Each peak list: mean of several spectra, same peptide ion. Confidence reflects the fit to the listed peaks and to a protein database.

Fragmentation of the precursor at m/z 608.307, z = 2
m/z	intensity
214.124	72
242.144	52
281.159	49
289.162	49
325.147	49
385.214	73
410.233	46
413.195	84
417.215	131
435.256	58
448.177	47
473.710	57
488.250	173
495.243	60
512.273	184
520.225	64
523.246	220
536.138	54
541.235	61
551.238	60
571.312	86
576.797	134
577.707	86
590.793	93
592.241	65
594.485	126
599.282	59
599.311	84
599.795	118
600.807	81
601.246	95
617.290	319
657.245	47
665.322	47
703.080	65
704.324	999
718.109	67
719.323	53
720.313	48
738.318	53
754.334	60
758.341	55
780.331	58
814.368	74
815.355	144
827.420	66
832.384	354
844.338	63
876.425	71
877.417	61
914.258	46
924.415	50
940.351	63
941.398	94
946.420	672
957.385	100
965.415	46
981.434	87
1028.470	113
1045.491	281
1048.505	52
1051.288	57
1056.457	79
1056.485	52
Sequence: AVVNQSEAQNR
Est. probability: 99%
Mods: none; Elemental formula: C48H82N18O19; Order taken from the database: A1-V2, N10-R11
Fragment matches:
y2	289.162
y3	417.215
y4	488.250
y5	617.290
y6	704.324
y7	832.384
y8	946.420
y8++	473.710
y9	1045.491
y9++	523.246
b5	512.273
b6	599.311
y5-H2O	599.282
y7-H2O	814.368
y7-NH3	815.355
y9-NH3	1028.470
b5-NH3	495.243
a6	571.312
p-NH3++	599.795

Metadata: The biological material was derived from Zea mays. Spectra were acquired by CID fragmentation.